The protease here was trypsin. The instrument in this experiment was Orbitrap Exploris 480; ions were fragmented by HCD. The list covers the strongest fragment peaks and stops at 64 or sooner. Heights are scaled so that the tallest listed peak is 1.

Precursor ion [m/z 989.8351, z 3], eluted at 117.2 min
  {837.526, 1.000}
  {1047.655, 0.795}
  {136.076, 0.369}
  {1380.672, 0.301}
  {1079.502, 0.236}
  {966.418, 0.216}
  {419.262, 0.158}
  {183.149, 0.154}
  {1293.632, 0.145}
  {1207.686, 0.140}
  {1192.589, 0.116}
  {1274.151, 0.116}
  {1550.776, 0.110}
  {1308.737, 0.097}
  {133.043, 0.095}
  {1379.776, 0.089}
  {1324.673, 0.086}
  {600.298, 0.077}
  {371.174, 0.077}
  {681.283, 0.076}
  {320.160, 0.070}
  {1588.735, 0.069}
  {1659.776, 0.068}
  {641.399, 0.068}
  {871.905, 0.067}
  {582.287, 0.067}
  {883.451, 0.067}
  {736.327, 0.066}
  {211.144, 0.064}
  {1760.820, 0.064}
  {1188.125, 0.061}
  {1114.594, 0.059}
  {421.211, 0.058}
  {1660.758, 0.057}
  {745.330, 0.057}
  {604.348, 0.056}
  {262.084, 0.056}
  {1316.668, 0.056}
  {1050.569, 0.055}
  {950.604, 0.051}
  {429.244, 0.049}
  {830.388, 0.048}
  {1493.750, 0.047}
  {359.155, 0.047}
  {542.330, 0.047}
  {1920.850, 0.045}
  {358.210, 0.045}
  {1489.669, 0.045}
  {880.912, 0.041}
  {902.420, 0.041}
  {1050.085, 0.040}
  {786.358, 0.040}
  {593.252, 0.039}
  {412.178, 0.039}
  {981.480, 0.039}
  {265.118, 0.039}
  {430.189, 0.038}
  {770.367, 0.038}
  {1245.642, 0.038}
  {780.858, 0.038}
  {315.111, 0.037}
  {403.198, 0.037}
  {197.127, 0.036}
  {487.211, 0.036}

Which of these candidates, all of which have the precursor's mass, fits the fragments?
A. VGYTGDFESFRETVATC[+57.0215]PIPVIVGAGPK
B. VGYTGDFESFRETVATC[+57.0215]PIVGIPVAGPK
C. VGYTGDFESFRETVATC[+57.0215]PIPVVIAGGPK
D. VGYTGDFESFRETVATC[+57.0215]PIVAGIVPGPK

Selected: C, VGYTGDFESFRETVATC[+57.0215]PIPVVIAGGPK. Matches (b and y ions) = 27 for A, 25 for B, 29 for C and 25 for D.

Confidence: 99%
Interpreted peaks:
immonium C(cam): 133.04
immonium Y: 136.08
internal-PI-CO: 183.15
internal-PV: 197.13
internal-PI: 211.14
internal-TC[+57.0215]: 262.08
internal-YT: 265.12
b3: 320.16
y4: 358.21
internal-C[+57.0215]PI: 371.17
b4-H2O: 403.20
y9²⁺: 419.26
b4: 421.21
y5: 429.24
y6: 542.33
b6: 593.25
y12²⁺: 604.35
y7: 641.40
b13-H2O²⁺: 736.33
b13²⁺: 745.33
b14-NH3²⁺: 786.36
b15²⁺: 830.39
y9: 837.53
b16-H2O²⁺: 871.91
b16²⁺: 880.91
y25³⁺: 883.45
y10: 950.60
y11: 1047.66
y20²⁺: 1050.09
y21²⁺: 1114.59
y22²⁺: 1188.13
y12: 1207.69
y23²⁺: 1245.64
y24²⁺: 1274.15
y13: 1308.74
y25²⁺: 1324.67
y14: 1379.78
b13: 1489.67
b14: 1588.74
b15: 1659.78
b16: 1760.82
b17: 1920.85
Probably co-isolated: ATADAGLSTLIEGVEM[+15.9949]TER, charge 2, m/z 990.48; its peaks: b4 359.16, b7 600.30, y5 681.28, y8 966.42, y9 1079.50, y10 1192.59, y11 1293.63, y12 1380.67, y13 1493.75, y14 1550.78